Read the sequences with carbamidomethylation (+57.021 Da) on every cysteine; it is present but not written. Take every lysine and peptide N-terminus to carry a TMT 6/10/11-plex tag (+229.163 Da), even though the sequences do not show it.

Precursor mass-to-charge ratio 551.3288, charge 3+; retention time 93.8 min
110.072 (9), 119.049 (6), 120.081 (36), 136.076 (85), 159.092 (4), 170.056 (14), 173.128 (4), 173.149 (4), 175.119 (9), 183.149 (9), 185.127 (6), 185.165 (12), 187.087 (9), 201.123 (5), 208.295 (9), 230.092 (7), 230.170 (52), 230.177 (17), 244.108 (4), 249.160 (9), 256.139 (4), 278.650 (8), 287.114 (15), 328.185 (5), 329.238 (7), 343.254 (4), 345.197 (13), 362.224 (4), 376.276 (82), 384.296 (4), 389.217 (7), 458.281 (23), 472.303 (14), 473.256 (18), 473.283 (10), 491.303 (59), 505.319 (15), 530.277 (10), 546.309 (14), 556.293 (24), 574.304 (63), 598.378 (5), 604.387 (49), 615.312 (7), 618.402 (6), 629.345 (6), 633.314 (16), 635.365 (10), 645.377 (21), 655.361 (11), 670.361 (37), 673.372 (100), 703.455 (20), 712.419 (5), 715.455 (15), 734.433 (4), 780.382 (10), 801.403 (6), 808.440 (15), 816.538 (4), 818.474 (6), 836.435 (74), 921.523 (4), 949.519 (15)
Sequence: DQTVYIVLDK [99%]
Mods: only the fixed ones
Calculated monoisotopic mass: 1650.9598 Da
Explained intensity: 64%
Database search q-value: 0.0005
From protein: Origin recognition complex subunit 5 (ORC5, O43913)
Protein positions: 117-126
Taxon: Homo sapiens
Precursor neutral mass: 1650.965 Da
What each peak is:
110.072 9 ?
119.049 6 ?
120.081 36 ?
136.076 85 Imm-Y
159.092 4 ?
170.056 14 ?
173.128 4 TV-CO internal
173.149 4 ?
175.119 9 ?
183.149 9 ?
185.127 6 ?
185.165 12 ?
187.087 9 ?
201.123 5 TV internal
208.295 9 ?
230.092 7 ?
230.170 52 intact tag
230.177 17 ?
244.108 4 ?
249.160 9 ?
256.139 4 ?
278.650 8 ?
287.114 15 ?
328.185 5 VLD internal
329.238 7 ?
343.254 4 ?
345.197 13 b1
362.224 4 ?
376.276 82 y1
384.296 4 ?
389.217 7 ?
458.281 23 ?
472.303 14 ?
473.256 18 b2
473.283 10 ?
491.303 59 y2
505.319 15 ?
530.277 10 ?
546.309 14 a3
556.293 24 b3-H2O
574.304 63 b3
598.378 5 ?
604.387 49 y3
615.312 7 ?
618.402 6 ?
629.345 6 ?
633.314 16 ?
635.365 10 ?
645.377 21 a4
655.361 11 b4-H2O
670.361 37 ?
673.372 100 b4
703.455 20 y4
712.419 5 ?
715.455 15 ?
734.433 4 ?
780.382 10 ?
801.403 6 ?
808.440 15 a5
816.538 4 y5
818.474 6 ?
836.435 74 b5
921.523 4 a6
949.519 15 b6

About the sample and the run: The biological source of the sample is Homo sapiens. Recorded for this sample: run type: fraction series; material: cells; fraction: 4. The digesting enzyme was trypsin. These are HCD spectra acquired on Q Exactive HF.